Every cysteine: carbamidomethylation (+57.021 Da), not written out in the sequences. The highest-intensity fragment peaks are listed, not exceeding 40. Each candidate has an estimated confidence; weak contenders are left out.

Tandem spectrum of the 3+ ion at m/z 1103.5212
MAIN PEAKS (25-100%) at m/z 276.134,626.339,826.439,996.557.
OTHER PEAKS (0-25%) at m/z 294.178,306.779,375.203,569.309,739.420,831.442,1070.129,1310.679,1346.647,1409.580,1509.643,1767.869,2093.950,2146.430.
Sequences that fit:
1) GFAVLEYETAEMAEEAQQQADGLSLGGSHLR selected as M+1, probability 0.80
Ion assignments: 276.134: b3 | 996.557: y10 | 626.339: y6 | 375.203: b4 | 739.420: y7 | 1310.679: y13 | 569.309: y5

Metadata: Species of origin: Homo sapiens. Sample details: material: colon mucosa biopsy; clinical group: rheumatoid arthritis, gastrointestinal healthy; method: label-free LC-MS/MS, Q Exactive Plus, positive DDA. Digested with trypsin. Fragmentation technique: HCD.